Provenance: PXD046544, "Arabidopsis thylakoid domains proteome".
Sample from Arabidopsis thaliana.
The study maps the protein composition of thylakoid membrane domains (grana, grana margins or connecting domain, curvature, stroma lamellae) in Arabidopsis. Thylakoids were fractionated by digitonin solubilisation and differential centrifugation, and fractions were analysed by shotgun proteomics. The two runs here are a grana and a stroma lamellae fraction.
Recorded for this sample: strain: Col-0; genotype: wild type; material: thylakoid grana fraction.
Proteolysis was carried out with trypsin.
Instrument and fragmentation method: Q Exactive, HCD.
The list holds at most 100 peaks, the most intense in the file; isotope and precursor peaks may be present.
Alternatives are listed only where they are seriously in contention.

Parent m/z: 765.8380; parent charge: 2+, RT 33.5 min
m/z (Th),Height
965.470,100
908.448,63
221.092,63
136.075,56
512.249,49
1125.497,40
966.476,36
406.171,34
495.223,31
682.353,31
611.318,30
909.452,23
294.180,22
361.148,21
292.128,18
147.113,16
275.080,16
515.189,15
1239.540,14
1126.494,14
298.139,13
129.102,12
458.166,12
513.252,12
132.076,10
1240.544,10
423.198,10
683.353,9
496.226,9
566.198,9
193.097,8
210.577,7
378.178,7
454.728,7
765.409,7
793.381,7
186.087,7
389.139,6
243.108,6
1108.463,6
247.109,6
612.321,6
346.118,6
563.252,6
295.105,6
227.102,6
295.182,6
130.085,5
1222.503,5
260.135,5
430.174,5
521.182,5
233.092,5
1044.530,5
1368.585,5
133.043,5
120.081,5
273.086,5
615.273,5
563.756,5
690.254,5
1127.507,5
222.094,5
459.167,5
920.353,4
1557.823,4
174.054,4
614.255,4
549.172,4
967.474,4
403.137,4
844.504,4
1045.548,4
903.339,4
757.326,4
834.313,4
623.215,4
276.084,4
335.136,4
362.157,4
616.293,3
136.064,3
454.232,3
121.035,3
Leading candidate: YGANC[+57.0215]GPEAVW[+31.9898]FK (0.90)
Modified residues: carbamidomethylation on C5 and dioxidation on W11 | Calculated mass: 1529.6609 Da | Intensity explained: 82% | Bond coverage: 10 of 12 | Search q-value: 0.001 | Precursor neutral mass: 1529.661 Da | Residues whose order the peaks leave open: Y1-G2, P7-E8
Explained peaks:
imm(F) 120.081
y1-H2O 129.102
y1-NH3 130.085
imm(C(cam)) 133.043
imm(Y) 136.075
y1 147.113
int AN 186.087
a2 193.097
b2 221.092
b2 M+1 222.094
int PE 227.102
int GAN 243.108
int NC[+57.0215] 275.080
int NC[+57.0215] M+1 276.084
b3 292.128
y2 294.180
y2 M+1 295.182
int PEA 298.139
int ANC[+57.0215] 346.118
a4 378.178
b4-NH3 389.139
int GANC[+57.0215] 403.137
b4 406.171
y7++ 454.728
y3-NH3 495.223
y3-NH3 M+1 496.226
y3 512.249
y3 M+1 513.252
b5-NH3 549.172
y9++ 563.252
y9++ M+1 563.756
b5 566.198
y4 611.318
y4 M+1 612.321
int PEAVW[+31.9898] 615.273
b6 623.215
y5 682.353
y5 M+1 683.353
prec-NH3++ 757.326
y6-H2O 793.381
y7 908.448
y7 M+1 909.452
b9 920.353
y8 965.470
y8 M+1 966.476
y8 M+2 967.474
y9-NH3 1108.463
y9 1125.497
y9 M+1 1126.494
y10-NH3 1222.503
y10 1239.540
y10 M+1 1240.544